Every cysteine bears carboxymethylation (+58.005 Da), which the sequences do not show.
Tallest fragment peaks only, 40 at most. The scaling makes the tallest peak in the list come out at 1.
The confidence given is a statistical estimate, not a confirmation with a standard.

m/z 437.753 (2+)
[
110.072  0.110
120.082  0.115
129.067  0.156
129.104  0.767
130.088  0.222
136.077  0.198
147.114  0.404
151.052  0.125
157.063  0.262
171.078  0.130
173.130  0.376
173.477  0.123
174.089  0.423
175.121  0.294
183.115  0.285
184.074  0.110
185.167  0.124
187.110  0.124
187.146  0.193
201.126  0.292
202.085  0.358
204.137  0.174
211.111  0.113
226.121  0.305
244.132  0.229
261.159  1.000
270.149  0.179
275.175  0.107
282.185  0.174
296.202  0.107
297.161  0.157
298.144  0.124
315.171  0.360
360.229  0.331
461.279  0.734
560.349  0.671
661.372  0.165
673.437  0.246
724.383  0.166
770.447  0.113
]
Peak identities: 147.114 is y1 | 261.159 is y2 | 360.229 is y3 | 461.279 is y4 | 560.349 is y5 | 673.437 is y6 | 202.085 is b2 | 315.171 is b3 | 129.104 is y1-H2O | 130.088 is y1-NH3 | 244.132 is y2-NH3 | 184.074 is b2-H2O | 297.161 is b3-H2O | 298.144 is b3-NH3 | 174.089 is a2 | 173.130 is internal SL-CO | 183.115 is internal SL-H2O | 201.126 is internal SL
Candidates, best first: {"NSLVTVNK": 0.99}
Explained intensity: 67% | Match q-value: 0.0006 | Observed mass: 873.491 Da | Order not shown by the fragments: N1-S2

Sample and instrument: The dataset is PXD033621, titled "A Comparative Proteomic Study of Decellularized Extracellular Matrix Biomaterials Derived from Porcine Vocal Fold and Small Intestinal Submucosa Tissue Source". The specimen is from Sus scrofa. Sample details: material: small intestinal submucosa; treatment: decellularized (commercial). The protease used was trypsin. Spectra from Orbitrap Fusion.